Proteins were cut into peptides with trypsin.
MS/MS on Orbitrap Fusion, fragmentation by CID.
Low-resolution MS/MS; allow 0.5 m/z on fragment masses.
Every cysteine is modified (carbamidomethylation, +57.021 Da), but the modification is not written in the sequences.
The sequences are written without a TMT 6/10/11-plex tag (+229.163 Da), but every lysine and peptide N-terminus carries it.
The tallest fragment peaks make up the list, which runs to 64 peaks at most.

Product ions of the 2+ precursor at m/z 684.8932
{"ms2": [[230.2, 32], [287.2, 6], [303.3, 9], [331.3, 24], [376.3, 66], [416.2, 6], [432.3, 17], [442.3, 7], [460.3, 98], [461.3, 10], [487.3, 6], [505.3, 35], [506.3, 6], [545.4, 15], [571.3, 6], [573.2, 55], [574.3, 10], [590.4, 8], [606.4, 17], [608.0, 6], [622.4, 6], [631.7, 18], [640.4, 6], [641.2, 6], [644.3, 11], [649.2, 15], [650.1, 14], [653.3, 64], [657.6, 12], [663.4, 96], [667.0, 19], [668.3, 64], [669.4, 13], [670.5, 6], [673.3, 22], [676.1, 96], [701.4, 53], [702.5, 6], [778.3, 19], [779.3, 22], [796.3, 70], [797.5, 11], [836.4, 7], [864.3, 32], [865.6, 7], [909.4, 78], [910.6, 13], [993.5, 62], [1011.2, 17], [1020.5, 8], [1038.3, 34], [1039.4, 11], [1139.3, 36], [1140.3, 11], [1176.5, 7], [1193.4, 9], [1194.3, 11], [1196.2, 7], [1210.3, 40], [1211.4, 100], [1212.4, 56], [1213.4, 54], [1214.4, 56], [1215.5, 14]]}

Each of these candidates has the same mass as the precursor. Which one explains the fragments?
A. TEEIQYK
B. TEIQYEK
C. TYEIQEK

It is B, TEIQYEK.

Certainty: confident, 99%
Labelled peaks: 303.3 -> a1, 331.3 -> b1, 376.3 -> y1, 432.3 -> a2, 442.3 -> b2-18, 460.3 -> b2, 461.3 -> b2 M+1, 487.3 -> y2-18, 505.3 -> y2, 506.3 -> y2 M+1, 545.4 -> a3, 573.2 -> b3, 574.3 -> b3 M+1, 668.3 -> y3, 669.4 -> y3 M+1, 676.1 -> precursor-18^2, 701.4 -> b4, 702.5 -> b4 M+1, 778.3 -> y4-18, 796.3 -> y4, 836.4 -> a5, 864.3 -> b5, 909.4 -> y5, 993.5 -> b6, 1020.5 -> y6-18, 1038.3 -> y6, 1039.4 -> y6 M+1